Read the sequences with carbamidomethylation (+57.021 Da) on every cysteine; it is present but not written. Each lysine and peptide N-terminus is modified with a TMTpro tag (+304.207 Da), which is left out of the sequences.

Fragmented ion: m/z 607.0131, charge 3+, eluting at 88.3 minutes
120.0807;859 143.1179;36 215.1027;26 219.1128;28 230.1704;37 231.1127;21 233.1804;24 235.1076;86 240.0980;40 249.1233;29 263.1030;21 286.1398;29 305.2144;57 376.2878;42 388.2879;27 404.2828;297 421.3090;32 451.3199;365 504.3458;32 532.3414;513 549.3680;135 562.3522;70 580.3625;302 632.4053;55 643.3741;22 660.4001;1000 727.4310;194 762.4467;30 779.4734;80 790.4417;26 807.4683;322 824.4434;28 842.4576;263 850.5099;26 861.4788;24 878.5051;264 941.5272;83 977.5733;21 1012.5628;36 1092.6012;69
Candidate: VQQFAVDFEK (confidence 0.99)
Modified residues: only the fixed ones
Elemental formula: C72[13C]14H133N15[15N]4O23
Monoisotopic mass: 1818.0173 Da
Mass error: +0.1 ppm
Share of listed intensity explained: 93%
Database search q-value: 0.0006
Residues whose order the peaks leave open: none
Peak assignments: 120.0807 imm(F) | 215.1027 VD internal | 219.1128 FA internal | 235.1076 DF-CO internal | 263.1030 DF internal | 286.1398 AVD internal | 305.2144 cleaved tag | 376.2878 a1 | 404.2828 b1 | 451.3199 y1 | 504.3458 a2 | 532.3414 b2 | 562.3522 y2-H2O | 580.3625 y2 | 632.4053 a3 | 643.3741 b3-NH3 | 660.4001 b3 | 727.4310 y3 | 779.4734 a4 | 790.4417 b4-NH3 | 807.4683 b4 | 824.4434 y4-H2O | 842.4576 y4 | 850.5099 a5 | 861.4788 b5-NH3 | 878.5051 b5 | 941.5272 y5 | 977.5733 b6 | 1012.5628 y6 | 1092.6012 b7

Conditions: The sample was sourced from Rattus norvegicus. Conditions of this sample: material: hippocampus; time: young adult (8 weeks old at start); tmt mix: ethanol gavage and water gavage rats; fraction: 5. Digestion protease: trypsin. Instrument used: Q Exactive HF.